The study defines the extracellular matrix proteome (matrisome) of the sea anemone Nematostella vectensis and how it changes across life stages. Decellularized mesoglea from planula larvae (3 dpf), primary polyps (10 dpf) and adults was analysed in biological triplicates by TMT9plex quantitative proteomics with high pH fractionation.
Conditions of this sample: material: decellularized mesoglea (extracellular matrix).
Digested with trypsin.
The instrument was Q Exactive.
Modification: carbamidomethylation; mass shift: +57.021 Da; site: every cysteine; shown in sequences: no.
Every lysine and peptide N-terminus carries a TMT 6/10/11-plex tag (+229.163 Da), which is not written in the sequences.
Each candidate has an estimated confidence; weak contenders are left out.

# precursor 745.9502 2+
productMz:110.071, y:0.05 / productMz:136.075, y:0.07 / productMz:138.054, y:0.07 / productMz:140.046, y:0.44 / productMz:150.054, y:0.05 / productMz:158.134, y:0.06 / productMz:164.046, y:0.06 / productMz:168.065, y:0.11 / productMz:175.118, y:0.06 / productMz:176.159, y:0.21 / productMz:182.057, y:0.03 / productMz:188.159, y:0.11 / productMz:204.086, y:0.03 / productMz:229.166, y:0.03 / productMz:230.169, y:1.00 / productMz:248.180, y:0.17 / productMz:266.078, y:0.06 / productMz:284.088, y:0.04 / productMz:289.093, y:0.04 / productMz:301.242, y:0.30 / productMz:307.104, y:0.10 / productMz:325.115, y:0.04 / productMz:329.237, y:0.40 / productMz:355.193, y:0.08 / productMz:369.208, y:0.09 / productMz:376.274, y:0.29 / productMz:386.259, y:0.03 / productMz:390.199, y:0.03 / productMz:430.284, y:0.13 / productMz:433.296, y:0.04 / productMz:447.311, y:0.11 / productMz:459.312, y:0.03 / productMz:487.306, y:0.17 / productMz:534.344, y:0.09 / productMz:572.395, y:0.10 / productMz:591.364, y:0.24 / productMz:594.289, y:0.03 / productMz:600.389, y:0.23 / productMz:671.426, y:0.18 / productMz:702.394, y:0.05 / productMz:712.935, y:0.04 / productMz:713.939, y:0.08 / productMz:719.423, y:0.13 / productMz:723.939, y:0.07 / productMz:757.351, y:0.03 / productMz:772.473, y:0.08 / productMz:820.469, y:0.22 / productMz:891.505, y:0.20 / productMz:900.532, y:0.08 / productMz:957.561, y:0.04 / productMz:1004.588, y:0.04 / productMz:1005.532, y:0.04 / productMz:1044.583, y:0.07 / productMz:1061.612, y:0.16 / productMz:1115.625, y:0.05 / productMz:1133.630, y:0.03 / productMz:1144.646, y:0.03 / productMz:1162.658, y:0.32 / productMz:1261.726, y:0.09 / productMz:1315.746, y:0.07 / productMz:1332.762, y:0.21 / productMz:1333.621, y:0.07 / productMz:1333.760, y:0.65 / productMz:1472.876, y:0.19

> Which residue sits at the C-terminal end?
K, lysine.

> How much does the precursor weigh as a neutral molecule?
1489.886 Da, found by subtracting 1.00728 from the m/z and multiplying the difference by 2.

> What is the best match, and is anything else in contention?
VTGLATQGSAK, probability 99%

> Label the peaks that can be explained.
230.169 [cleaved tag], 301.242 [a(1)], 329.237 [b(1)], 376.274 [y(1)], 430.284 [b(2)], 447.311 [y(2)], 459.312 [a(3)], 487.306 [b(3)], 534.344 [y(3)], 572.395 [a(4)], 591.364 [y(4)], 600.389 [b(4)], 671.426 [b(5)], 702.394 [y(5)-NH3], 719.423 [y(5)], 772.473 [b(6)], 820.469 [y(6)], 891.505 [y(7)], 900.532 [b(7)], 957.561 [b(8)], 1004.588 [y(8)], 1044.583 [b(9)], 1061.612 [y(9)], 1115.625 [b(10)], 1144.646 [y(10)-H2O], 1162.658 [y(10)]

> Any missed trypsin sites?
There are none.